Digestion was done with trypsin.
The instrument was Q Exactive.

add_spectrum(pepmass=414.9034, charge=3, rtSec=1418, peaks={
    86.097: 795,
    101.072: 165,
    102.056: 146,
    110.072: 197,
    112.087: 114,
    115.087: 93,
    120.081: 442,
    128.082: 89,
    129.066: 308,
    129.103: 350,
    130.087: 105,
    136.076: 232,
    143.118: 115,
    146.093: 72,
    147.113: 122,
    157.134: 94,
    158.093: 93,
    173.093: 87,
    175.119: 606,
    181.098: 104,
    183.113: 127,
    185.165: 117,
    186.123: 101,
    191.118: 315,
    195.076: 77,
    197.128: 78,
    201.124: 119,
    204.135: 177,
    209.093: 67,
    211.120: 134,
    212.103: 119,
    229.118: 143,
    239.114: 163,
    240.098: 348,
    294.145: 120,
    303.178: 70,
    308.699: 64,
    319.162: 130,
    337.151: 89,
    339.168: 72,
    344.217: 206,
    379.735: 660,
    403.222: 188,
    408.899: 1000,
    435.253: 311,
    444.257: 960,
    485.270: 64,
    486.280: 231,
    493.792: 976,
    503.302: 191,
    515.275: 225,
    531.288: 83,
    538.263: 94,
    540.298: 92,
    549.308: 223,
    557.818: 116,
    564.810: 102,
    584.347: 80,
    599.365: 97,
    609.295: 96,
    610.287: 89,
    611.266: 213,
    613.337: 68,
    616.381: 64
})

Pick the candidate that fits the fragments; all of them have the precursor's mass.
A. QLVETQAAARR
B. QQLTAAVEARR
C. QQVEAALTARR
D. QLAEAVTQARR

QQVEAALTARR, option C. Ion matches (b and y): 2 for A, 4 for B, 8 for C and 2 for D.

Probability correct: 0.99
Fragment assignments: precursor-H2O(3+) at 408.90 | y9(2+) at 493.79 | y8(2+) at 444.26 | immonium L/I at 86.10 | y7(2+) at 379.74 | y1 at 175.12 | b2-NH3 at 240.10 | y8-H2O(2+) at 435.25 | y4-NH3 at 486.28 | y10-NH3(2+) at 549.31 | y6(2+) at 344.22 | y4 at 503.30 | a1 at 101.07 | b2-H2O at 239.11 | immonium E at 102.06 | internal-VE at 229.12 | internal-VE-CO at 201.12 | y10(2+) at 557.82 | immonium R-NH3 at 112.09 | y5-NH3 at 599.37 | b6-H2O at 609.30 | b5-H2O at 538.26 | y1-NH3 at 158.09 | b6-NH3 at 610.29 | internal-TA at 173.09 | b3-NH3 at 339.17 | y5(2+) at 308.70